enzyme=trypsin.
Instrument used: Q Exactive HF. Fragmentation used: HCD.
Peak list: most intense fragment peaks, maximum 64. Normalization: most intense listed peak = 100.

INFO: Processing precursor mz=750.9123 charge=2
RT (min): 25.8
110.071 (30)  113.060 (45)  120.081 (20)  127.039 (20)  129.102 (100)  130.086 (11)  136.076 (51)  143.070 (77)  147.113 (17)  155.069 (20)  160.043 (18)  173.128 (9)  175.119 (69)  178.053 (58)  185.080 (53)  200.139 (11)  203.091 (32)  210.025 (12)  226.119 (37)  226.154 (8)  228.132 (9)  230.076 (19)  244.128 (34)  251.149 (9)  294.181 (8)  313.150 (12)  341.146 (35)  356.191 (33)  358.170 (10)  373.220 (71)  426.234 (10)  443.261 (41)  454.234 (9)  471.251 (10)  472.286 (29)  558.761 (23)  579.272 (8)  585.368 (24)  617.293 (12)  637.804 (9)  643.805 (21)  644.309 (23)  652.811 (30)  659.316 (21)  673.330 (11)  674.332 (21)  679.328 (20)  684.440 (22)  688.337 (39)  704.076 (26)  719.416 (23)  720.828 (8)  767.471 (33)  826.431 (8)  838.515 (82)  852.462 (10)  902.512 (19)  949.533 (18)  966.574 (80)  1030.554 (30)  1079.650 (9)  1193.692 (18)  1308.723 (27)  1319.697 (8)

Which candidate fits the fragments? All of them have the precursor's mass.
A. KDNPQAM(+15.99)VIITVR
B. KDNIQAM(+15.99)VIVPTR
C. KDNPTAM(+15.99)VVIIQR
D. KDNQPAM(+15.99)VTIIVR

B fits best. Tally of matched b and y ions: 3 for A, 10 for B, 3 for C and 3 for D.

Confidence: very strong
Labelled peaks:
838.52 → y8-CH4SO
966.57 → y9-CH4SO
373.22 → y3
175.12 → y1
443.26 → a4
226.12 → b2-H2O
341.15 → b3-NH3
244.13 → b2
767.47 → y7-CH4SO
356.19 → y3-NH3
1030.55 → y9
472.29 → y4
1308.72 → y12-CH4SO
585.37 → y5
684.44 → y6
902.51 → y8
1193.69 → y11-CH4SO
471.25 → b4
358.17 → b3
1079.65 → y10-CH4SO
454.23 → b4-NH3